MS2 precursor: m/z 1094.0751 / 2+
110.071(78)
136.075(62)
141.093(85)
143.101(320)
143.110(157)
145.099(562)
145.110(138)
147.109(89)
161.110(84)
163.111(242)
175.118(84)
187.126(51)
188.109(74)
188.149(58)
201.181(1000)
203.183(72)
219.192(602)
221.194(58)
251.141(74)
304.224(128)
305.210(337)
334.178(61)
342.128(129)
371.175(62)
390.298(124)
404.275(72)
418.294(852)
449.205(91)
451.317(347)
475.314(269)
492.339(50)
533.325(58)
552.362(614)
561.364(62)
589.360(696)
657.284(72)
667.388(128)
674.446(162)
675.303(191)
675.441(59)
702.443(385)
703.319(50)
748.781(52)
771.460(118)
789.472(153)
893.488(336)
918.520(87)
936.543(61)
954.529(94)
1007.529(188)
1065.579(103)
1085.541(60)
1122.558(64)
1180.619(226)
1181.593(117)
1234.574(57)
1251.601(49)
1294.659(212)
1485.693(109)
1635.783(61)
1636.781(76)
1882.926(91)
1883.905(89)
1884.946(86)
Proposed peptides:
1) [+304.2054]-LGNISFEDNPEDTK[+304.2054], 99%
Elemental formula: C81[13C]14H151N23[15N]2O33; Theoretical neutral mass: 2186.1317 Da; Intensity explained: 53%; Cleavages seen: 12 of 13; Source protein: Myosin heavy chain 95F (C7M84_004924, A0A3R7N3Q3); Location: 348-361; Species: Penaeus vannamei; Termini: one end was not made by the enzyme; Order taken from the database: P10-E11
Labelled peaks:
- 305.210: cleaved tag
- 342.128: PED internal
- 390.298: a1
- 418.294: b1
- 451.317: y1
- 475.314: b2
- 552.362: y2
- 561.364: a3
- 589.360: b3
- 667.388: y3
- 674.446: a4
- 702.443: b4
- 771.460: b5-H2O
- 789.472: b5
- 893.488: y5
- 918.520: b6-H2O
- 936.543: b6
- 1007.529: y6
- 1065.579: b7
- 1085.541: precursor-NH3++
- 1122.558: y7
- 1180.619: b8
- 1234.574: y8-NH3
- 1251.601: y8
- 1294.659: b9
- 1485.693: y10
- 1635.783: b12
- 1636.781: b12 M+1

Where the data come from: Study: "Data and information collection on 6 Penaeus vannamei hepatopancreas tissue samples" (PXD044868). Sample source (organism): Penaeus vannamei. Hepatopancreas protein extraction, iTRAQ labelling of pooled subgroups (3 per group), LC-MS/MS on a Q Exactive HF. Conditions of this sample: material: hepatopancreas; treatment: white spot syndrome virus infection; time: 12 h post infection. Protease used: trypsin. These spectra were measured on Q Exactive HF.